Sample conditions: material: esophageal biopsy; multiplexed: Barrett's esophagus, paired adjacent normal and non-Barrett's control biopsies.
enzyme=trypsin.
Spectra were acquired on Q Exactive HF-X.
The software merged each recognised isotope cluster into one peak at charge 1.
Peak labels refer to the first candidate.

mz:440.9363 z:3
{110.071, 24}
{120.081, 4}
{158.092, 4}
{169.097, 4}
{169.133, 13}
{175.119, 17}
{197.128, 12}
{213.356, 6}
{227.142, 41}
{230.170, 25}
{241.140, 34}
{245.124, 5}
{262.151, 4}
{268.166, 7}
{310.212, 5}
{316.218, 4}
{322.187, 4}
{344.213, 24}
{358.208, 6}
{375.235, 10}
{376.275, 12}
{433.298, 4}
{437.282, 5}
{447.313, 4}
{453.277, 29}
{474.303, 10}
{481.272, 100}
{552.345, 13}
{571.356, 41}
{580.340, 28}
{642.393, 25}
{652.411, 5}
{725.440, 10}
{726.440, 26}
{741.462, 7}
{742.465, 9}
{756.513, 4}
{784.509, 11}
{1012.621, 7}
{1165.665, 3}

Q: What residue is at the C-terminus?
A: The residue is arginine (R).

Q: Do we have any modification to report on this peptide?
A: Yes, the peptide carries a TMT 6/10/11-plex tag on the N-terminus.

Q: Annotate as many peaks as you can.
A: 175.119 = y1 | 262.151 = y2 | 375.235 = y3 | 474.303 = y4 | 571.356 = y5 | 642.393 = y6 | 741.462 = y7 | 344.213 = b2 | 481.272 = b3 | 241.140 = b3^2 | 580.340 = b4 | 158.092 = y1-17 | 245.124 = y2-17 | 358.208 = y3-17 | 316.218 = a2 | 453.277 = a3 | 552.345 = a4 | 169.097 = internal AP | 169.133 = internal PV-28 | 197.128 = internal PV | 268.166 = internal VAP | 310.212 = internal PVL | 110.071 = imm H | 230.170 = tag ion

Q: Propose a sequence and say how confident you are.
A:
1) (tmt)-GGHVVAPVLSR (99%)

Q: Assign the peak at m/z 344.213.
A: mz=344.213; ion=b2; description=the first 2 residues (GG), charge 1+